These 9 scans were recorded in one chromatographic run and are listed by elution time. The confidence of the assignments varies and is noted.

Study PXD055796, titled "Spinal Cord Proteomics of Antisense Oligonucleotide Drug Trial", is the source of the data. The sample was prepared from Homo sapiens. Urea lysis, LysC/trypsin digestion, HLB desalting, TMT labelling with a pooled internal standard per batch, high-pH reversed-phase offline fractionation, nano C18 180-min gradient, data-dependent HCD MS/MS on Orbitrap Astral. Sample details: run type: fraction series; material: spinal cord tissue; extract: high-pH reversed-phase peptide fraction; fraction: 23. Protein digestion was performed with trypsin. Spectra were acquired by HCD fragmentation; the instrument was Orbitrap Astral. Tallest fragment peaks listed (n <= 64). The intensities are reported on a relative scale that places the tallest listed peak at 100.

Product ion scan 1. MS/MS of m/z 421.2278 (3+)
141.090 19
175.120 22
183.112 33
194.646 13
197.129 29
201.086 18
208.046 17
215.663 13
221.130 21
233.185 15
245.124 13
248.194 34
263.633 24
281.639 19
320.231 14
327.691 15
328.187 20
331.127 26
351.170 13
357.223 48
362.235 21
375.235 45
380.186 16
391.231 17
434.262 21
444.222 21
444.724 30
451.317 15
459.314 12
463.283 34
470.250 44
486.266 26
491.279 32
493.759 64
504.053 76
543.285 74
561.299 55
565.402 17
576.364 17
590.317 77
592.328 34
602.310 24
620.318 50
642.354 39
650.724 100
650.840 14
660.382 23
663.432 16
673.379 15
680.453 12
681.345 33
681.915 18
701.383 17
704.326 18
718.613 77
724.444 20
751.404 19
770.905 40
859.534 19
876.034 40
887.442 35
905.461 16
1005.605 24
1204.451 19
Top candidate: [TMTpro]-GEEVGE[Dehydrated]LSR
Certainty: 70%
Peak identities:
543.29: y5
620.32: b3
357.22: y3-18
375.24: y3
642.35: y6
887.44: b6
592.33: a3
463.28: a2
491.28: b2
486.27: y4
263.63: y5-17^2+
602.31: b3-18
175.12: y1
362.24: b1
701.38: b4-18
245.12: y2-17

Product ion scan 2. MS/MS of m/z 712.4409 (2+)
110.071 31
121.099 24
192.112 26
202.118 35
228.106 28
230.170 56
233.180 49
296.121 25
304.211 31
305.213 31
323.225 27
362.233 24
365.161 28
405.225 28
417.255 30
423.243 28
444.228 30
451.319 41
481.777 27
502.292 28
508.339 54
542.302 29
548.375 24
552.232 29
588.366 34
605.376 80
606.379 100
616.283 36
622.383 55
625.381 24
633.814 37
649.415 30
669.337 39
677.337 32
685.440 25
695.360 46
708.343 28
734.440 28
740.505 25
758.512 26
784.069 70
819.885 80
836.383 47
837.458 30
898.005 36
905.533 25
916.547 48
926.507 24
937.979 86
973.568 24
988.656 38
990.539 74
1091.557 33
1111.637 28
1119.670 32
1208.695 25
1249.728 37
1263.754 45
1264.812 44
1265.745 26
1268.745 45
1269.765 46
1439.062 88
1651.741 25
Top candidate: [TMTpro]-TLSPVNGK[TMTpro]
Certainty: 98%
Monoisotopic mass: 1422.8692 Da | Share of listed intensity explained: 17% | Backbone bonds with an ion: 5 of 7
Peak identities:
606.38: b3
622.38: y3
508.34: y2
916.55: b6
451.32: y1
588.37: b3-18
305.21: whole tag
905.53: y6
973.57: b7

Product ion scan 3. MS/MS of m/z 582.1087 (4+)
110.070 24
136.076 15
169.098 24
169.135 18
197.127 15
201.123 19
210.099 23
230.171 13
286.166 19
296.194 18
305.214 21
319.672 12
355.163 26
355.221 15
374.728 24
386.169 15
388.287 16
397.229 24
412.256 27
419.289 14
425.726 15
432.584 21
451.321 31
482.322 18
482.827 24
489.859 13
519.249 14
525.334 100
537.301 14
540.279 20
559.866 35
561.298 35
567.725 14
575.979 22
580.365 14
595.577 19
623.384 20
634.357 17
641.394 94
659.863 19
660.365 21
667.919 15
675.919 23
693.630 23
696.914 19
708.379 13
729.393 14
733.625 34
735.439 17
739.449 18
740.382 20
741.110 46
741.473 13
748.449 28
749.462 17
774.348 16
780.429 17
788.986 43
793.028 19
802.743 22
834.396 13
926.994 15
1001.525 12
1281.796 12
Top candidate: [TMTpro]-K[TMTpro]VQPGYPVVPAEK[TMTpro] via the M+1 peak
Certainty: 99%
Monoisotopic mass: 2323.4085 Da | Share of listed intensity explained: 25% | Backbone bonds with an ion: 7 of 12
Peak identities:
641.39: b6^2+
788.99: b9^2+
559.87: b5^2+
451.32: y1
748.45: y4
374.73: y4^2+
482.83: b3^2+
305.21: whole tag
739.45: b8^2+
136.08: immonium Y
580.37: y2
1281.80: b6

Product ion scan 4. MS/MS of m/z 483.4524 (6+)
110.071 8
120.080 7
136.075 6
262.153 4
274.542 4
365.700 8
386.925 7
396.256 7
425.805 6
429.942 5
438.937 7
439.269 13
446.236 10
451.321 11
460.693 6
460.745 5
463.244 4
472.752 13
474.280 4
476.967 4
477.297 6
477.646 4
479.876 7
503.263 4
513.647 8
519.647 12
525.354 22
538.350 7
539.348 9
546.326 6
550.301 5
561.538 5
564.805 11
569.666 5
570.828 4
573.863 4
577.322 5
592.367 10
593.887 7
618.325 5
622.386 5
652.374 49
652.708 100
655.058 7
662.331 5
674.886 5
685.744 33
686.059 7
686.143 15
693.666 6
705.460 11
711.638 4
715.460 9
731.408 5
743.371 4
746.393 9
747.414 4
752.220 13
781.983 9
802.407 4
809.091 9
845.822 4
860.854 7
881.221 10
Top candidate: [TMTpro]-K[TMTpro]LAAGHELQPLAIVDQRPSSR via the M+1 peak
Certainty: 99%
Monoisotopic mass: 2893.6747 Da | Share of listed intensity explained: 21% | Backbone bonds with an ion: 11 of 20
Peak identities:
525.35: b5^2+
439.27: b7^3+
472.75: y8^2+
519.65: b9^3+
564.81: y10^2+
446.24: y4
365.70: y6^2+
110.07: immonium H
396.26: b6^3+
593.89: b6^2+
477.30: b8^3+ isotope
425.81: b2^2+
476.97: b8^3+
262.15: y2

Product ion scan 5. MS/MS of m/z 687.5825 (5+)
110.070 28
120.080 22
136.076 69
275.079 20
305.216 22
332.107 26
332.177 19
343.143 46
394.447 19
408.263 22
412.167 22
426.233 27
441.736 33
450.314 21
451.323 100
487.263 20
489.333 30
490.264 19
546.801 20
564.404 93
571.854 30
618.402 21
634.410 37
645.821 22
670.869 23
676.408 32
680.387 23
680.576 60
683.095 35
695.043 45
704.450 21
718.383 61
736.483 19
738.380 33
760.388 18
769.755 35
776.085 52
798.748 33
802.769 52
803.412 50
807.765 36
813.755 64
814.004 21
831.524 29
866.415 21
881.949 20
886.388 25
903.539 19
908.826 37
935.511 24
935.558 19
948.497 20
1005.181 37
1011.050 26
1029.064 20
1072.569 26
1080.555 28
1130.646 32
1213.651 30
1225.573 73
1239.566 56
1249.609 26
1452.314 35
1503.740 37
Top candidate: [TMTpro]-AIQLTYNPDESSK[TMTpro]PNMIDAATLK[TMTpro] via the M+1 peak
Certainty: 55%
Peak identities:
451.32: y1
564.40: y2
136.08: immonium Y
489.33: b2
831.52: b5
680.39: y10-18^2+
305.22: whole tag
736.48: y4

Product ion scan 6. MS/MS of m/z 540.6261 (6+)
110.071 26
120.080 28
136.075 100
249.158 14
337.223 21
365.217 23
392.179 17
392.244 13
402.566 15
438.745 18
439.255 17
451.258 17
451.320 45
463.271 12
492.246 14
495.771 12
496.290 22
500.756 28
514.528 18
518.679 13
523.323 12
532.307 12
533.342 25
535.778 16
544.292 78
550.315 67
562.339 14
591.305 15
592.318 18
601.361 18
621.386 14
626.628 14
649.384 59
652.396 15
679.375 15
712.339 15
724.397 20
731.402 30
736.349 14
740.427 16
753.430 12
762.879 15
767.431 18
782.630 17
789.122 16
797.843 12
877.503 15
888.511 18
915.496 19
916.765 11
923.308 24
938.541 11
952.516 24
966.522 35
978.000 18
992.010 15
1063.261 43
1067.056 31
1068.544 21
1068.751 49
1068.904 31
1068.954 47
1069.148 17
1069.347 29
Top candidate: [TMTpro]-SSAVPPGLPVYLDLC[Carbamidomethyl]YIPNHSNSK[TMTpro] via the M+2 peak
Certainty: 90%
Monoisotopic mass: 3235.7197 Da | Share of listed intensity explained: 35% | Backbone bonds with an ion: 8 of 23
Peak identities:
136.08: immonium Y
544.29: y7^2+
550.32: b3
649.38: b4
451.32: y1
110.07: immonium H
365.22: int. AVPP
592.32: y8-17^2+
438.75: y5^2+
392.18: int. YLD
535.78: y7-17^2+
652.40: y3
621.39: a4
392.24: b1
532.31: b3-18
495.77: y6^2+

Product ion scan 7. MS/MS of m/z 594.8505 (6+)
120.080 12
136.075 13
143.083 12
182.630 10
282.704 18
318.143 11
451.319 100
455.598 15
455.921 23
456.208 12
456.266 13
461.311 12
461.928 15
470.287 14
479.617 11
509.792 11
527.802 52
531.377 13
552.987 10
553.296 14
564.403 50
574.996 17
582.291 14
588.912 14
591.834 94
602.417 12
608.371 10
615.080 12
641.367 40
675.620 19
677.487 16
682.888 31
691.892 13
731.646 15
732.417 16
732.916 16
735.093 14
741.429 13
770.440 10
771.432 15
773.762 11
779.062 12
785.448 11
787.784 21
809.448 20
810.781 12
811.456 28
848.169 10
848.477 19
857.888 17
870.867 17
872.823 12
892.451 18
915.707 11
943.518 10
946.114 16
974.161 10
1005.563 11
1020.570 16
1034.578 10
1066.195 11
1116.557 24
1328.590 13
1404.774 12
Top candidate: [TMTpro]-SK[TMTpro]DDQVTVIGAGVTLHEALAAAELLK[TMTpro] via the M+2 peak
Certainty: 90%
Monoisotopic mass: 3561.0599 Da | Share of listed intensity explained: 43% | Backbone bonds with an ion: 11 of 25
Peak identities:
451.32: y1
591.83: b5^2+
527.80: b4^2+
564.40: y2
641.37: b6^2+
682.89: b7-18^2+
848.48: b19^3+
282.70: y2^2+
732.42: b8-18^2+
732.92: b8-17^2+
677.49: y3
470.29: b3^2+
691.89: b7^2+
741.43: b8^2+
810.78: b18^3+

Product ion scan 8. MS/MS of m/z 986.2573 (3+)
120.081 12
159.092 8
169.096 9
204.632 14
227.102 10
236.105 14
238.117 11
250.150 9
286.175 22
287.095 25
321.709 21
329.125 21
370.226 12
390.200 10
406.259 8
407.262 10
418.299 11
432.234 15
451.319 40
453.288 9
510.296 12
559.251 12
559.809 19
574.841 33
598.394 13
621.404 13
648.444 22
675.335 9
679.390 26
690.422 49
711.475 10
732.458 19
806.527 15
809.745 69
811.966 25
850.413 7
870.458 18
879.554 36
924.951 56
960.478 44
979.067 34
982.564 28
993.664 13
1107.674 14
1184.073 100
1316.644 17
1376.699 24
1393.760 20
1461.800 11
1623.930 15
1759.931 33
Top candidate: [TMTpro]-K[TMTpro]ELGLTEQDIIDLPALFK[TMTpro] via the M+1 peak
Certainty: 90%
Monoisotopic mass: 2954.7514 Da | Share of listed intensity explained: 20% | Backbone bonds with an ion: 8 of 17
Peak identities:
690.42: b7^2+
451.32: y1
879.55: y5
982.56: b12^2+
811.97: b9^2+
1107.67: y7
598.39: y2
120.08: immonium F
711.48: y3

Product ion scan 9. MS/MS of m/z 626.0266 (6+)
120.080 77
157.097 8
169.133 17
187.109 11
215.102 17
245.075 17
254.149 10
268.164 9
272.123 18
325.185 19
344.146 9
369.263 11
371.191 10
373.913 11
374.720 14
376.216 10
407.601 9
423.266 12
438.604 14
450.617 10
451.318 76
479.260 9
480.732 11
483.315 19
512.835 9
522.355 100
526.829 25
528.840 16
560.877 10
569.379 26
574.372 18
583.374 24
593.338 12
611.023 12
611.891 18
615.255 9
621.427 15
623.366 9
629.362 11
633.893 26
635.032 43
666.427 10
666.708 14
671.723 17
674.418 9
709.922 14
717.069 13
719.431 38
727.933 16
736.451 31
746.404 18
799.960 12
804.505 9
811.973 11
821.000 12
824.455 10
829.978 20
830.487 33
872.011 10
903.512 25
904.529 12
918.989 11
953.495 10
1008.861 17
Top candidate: [TMTpro]-K[TMTpro]LDSLTTSFGFPVGAATLVDEVGVDVAK[TMTpro] via the M+2 peak
Certainty: 90%
Monoisotopic mass: 3748.1120 Da | Share of listed intensity explained: 57% | Backbone bonds with an ion: 12 of 27
Peak identities:
522.36: y2
120.08: immonium F
451.32: y1
719.43: y4-17
830.49: b10^2+ isotope
736.45: y4
633.89: b6^2+
526.83: b4^2+
903.51: b11^2+
583.37: b5^2+
829.98: b10^2+
483.32: b3^2+
325.19: int. PVGA
574.37: b5-18^2+
272.12: int. GVD
245.08: int. DE
215.10: int. VD
727.93: b8^2+
621.43: y3
369.26: b1^2+
187.11: int. VD-28
254.15: int. PVG
371.19: int. VGVD
344.15: int. VDE
157.10: int. VG